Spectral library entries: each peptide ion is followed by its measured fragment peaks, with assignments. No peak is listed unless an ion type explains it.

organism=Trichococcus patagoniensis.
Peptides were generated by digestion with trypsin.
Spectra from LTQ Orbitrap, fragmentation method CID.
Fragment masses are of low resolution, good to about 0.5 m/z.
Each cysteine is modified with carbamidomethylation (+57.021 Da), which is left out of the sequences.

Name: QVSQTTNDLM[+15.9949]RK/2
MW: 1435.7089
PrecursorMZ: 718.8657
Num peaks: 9
433.25 3 y3-NH3
497.72 4 y8++
563.02 8 y4
678.59 14 y5
679.40 2 y5 13C
710.11 100 precursor-H2O++
792.52 2 y6
856.24 2 b8-H2O
893.51 2 y7
Estimated probability: 0.99

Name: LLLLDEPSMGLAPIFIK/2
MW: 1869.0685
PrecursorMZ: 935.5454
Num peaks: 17
407.21 9 y3
568.14 11 b5
617.30 48 y5
688.37 25 y6
765.93 7 y14++
822.22 14 y15++
858.44 35 y8
859.42 7 y8 13C
994.22 9 b9-H2O
1012.33 17 b9
1173.37 100 y11
1174.34 55 y11 13C
1182.59 10 b11
1302.39 33 y12
1417.36 40 y13
1418.21 8 y13 13C
1530.53 15 y14
Estimated probability: 0.99

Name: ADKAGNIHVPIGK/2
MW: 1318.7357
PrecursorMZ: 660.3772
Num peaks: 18
397.14 6 y4-NH3
414.21 39 y4
415.33 8 y4 13C
503.36 4 y10++
513.54 12 y5
567.36 40 y11++
587.22 4 b12++
651.51 40 precursor-H2O++
763.45 5 y7
807.46 12 b8
877.34 5 y8
888.49 6 b9-H2O
889.36 6 b9-NH3
906.40 100 b9
907.47 16 b9 13C
934.44 10 y9
935.52 7 y9 13C
1005.40 21 y10
Estimated probability: 0.99